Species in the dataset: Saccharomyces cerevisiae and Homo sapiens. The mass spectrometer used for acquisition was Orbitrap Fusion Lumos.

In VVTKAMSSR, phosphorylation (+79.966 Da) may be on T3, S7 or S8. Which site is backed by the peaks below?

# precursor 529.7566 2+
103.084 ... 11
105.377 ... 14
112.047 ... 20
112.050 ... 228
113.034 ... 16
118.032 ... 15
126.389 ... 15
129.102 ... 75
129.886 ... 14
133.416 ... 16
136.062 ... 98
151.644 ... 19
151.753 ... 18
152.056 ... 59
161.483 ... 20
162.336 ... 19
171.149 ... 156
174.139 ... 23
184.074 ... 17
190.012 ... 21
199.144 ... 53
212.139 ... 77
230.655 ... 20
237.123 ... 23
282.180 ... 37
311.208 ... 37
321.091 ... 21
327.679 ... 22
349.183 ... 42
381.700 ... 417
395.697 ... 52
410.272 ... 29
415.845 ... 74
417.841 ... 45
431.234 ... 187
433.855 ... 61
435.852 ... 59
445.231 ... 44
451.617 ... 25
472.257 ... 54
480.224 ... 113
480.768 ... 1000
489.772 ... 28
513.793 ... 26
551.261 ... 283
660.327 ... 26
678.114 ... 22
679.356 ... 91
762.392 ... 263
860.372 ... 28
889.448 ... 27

T3 carries the modification: VVT[Phospho]KAMSSR. Evidence: y3 at 349.183, y5 at 551.261 and y6 at 679.356. Fits T3. Does not fit S7. For y3 at 349.183, y5 at 551.261 and y6 at 679.356, T3 gives a match and placement on S8 gives none.

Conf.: secure, 99%
Labelled peaks:
ion	m/z
p-H3PO4^2	480.768
y7-H3PO4^2	381.700
y5	551.261
y7-H3PO4	762.392
y8-H3PO4^2	431.234
a2	171.149
y4	480.224
y6	679.356
b2	199.144
y3	349.183
b3-H3PO4	282.180
b4-H3PO4	410.272
y7	860.372